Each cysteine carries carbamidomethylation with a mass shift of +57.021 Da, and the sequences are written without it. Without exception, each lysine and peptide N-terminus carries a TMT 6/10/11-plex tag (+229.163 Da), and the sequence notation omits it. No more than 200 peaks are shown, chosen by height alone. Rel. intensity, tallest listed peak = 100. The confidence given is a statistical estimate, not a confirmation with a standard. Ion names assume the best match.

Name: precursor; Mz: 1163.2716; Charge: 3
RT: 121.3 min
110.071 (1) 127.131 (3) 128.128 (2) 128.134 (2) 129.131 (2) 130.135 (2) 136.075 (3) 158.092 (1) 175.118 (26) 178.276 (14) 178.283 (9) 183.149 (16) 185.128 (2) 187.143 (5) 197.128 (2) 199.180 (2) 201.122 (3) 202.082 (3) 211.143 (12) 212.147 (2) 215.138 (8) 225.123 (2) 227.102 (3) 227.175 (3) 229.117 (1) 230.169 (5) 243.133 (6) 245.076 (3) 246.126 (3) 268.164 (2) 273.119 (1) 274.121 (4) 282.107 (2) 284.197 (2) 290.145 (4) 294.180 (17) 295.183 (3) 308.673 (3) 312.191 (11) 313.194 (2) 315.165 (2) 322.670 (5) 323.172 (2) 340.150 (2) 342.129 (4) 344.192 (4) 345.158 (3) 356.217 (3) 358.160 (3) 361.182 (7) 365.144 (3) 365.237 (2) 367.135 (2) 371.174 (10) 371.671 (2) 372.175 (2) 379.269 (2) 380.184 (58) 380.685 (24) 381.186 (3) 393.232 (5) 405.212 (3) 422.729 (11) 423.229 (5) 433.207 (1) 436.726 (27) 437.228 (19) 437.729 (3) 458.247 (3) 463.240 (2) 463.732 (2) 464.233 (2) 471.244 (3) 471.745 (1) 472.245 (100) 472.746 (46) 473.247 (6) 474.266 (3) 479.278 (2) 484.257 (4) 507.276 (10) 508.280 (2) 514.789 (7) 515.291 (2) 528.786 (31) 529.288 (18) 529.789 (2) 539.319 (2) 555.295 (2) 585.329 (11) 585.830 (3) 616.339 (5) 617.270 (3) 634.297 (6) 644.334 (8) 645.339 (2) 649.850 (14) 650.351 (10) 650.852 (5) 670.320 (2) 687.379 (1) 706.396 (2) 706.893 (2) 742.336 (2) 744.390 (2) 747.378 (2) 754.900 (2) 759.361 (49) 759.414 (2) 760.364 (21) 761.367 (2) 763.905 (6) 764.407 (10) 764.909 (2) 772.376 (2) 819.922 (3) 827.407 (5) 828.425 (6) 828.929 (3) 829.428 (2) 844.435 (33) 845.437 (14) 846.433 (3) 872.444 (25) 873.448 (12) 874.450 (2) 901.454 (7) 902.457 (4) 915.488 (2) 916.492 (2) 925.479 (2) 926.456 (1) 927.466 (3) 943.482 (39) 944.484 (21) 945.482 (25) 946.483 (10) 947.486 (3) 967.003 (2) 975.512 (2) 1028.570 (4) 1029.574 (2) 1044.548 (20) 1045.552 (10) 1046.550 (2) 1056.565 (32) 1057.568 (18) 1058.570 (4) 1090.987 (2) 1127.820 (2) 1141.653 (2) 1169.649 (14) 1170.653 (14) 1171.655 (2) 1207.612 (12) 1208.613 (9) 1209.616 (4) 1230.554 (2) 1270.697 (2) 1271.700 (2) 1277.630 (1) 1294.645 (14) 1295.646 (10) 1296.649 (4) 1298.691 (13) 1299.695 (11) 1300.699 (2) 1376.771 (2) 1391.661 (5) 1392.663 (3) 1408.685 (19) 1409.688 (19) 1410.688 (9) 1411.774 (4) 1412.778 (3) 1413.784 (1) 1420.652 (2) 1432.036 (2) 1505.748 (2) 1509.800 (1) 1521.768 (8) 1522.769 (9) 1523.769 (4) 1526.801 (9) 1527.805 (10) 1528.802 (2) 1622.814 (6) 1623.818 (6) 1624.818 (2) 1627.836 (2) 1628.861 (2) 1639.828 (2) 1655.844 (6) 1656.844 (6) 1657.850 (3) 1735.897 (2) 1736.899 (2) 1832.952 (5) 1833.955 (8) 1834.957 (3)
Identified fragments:
110.071,imm H
127.131,tag reporter
128.128,tag reporter
128.134,tag reporter
129.131,tag reporter
130.135,tag reporter
136.075,imm Y
158.092,y1-NH3+
175.118,y1+
183.149,int. PL-CO
185.128,int. IA
187.143,int. LT-CO
197.128,int. LT-H2O
199.180,int. LL-CO
201.122,int. VT
202.082,int. NS
211.143,int. PL
212.147,int. PL 13C
215.138,int. LT
225.123,int. LE-H2O
227.102,int. EP
227.175,int. LL
229.117,int. DI
230.169,intact tag
243.133,int. LE
245.076,int. DE
246.126,int. IC-CO
273.119,y2-NH3+
274.121,int. IC
290.145,y2+
294.180,int. PLT-H2O
295.183,int. PLT-H2O 13C
312.191,int. PLT
313.194,int. PLT 13C
315.165,int. LNS
322.670,b3++
323.172,b3++ 13C
340.150,int. ELD-H2O
342.129,int. DEP
345.158,int. CIA
356.217,int. LLE
358.160,int. ELD
361.182,y3+
365.144,int. NSY
365.237,a1+
367.135,int. NHD
371.174,int. PIC
371.671,b4-NH3++
372.175,int. PIC 13C
380.184,b4++
380.685,b4++ 13C
381.186,b4++ 13C2
393.232,b1+
436.726,b5++
437.228,b5++ 13C
437.729,b5++ 13C2
463.240,b6-H2O++
463.732,b6-NH3++
464.233,b6-NH3++ 13C
471.244,int. LELD
472.245,b6++
472.746,b6++ 13C
473.247,b6++ 13C2
474.266,y4+
479.278,a2+
484.257,int. PICI
507.276,b2+
508.280,b2+ 13C
528.786,b7++
529.288,b7++ 13C
529.789,b7++ 13C2
539.319,int. PLTLN
555.295,int. PICIA
585.329,b8++
585.830,b8++ 13C
616.339,a3+
617.270,y5-NH3+
634.297,y5+
644.334,b3+
645.339,b3+ 13C
649.850,b9++
650.351,b9++ 13C
650.852,b9++ 13C2
670.320,int. PICIAD
706.396,b10++
706.893,b10++ 13C
742.336,b4-NH3+
747.378,y6+
754.900,b11-H2O++
759.361,b4+
760.364,b4+ 13C
761.367,b4+ 13C2
763.905,b11++
764.407,b11++ 13C
764.909,b11++ 13C2
827.407,y7-NH3+
828.425,b12++
828.929,b12++ 13C
829.428,b12++ 13C2
844.435,y7+
845.437,y7+ 13C
846.433,y7+ 13C2
872.444,b5+
873.448,b5+ 13C
874.450,b5+ 13C2
915.488,a6+
916.492,a6+ 13C
925.479,b6-H2O+
926.456,b6-NH3+
927.466,y8-H2O+
943.482,b6+
944.484,b6+ 13C
945.482,y8+
946.483,y8+ 13C
947.486,y8+ 13C2
975.512,b15-NH3++
1028.570,a7+
1029.574,a7+ 13C
1044.548,y9+
1045.552,y9+ 13C
1046.550,y9+ 13C2
1056.565,b7+
1057.568,b7+ 13C
1058.570,b7+ 13C2
1141.653,a8+
1169.649,b8+
1170.653,b8+ 13C
1171.655,b8+ 13C2
1207.612,y10+
1208.613,y10+ 13C
1209.616,y10+ 13C2
1270.697,a9+
1271.700,a9+ 13C
1294.645,y11+
1295.646,y11+ 13C
1296.649,y11+ 13C2
1298.691,b9+
1299.695,b9+ 13C
1300.699,b9+ 13C2
1391.661,y12-NH3+
1392.663,y12-NH3+ 13C
1408.685,y12+
1409.688,y12+ 13C
1410.688,y12+ 13C2
1411.774,b10+
1412.778,b10+ 13C
1413.784,b10+ 13C2
1521.768,y13+
1522.769,y13+ 13C
1523.769,y13+ 13C2
1526.801,b11+
1527.805,b11+ 13C
1528.802,b11+ 13C2
1622.814,y14+
1623.818,y14+ 13C
1624.818,y14+ 13C2
1655.844,b12+
1656.844,b12+ 13C
1657.850,b12+ 13C2
1735.897,y15+
1736.899,y15+ 13C
1832.952,y16+
1833.955,y16+ 13C
1834.957,y16+ 13C2
Possible identities:
1. YNHDIALLELDEPLTLNSYVTPICIADR (confidence 99%)
Monoisotopic mass: 3486.7908 Da; Bonds covered: 27 of 27; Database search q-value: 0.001

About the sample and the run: Species in the dataset: Canis lupus familiaris and Angiostrongylus vasorum. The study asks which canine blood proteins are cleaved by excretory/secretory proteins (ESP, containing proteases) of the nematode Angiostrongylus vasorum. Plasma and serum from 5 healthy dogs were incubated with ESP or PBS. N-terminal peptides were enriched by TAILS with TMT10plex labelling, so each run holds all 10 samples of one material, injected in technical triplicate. The sample: material: serum; health: healthy; tmt channels: Angiostrongylus vasorum ESP-treated and PBS control, 5 dogs each; extract: post-polymer N-terminal peptides (TAILS). Cleavage enzyme: trypsin. Instrument: Orbitrap Fusion Lumos, HCD.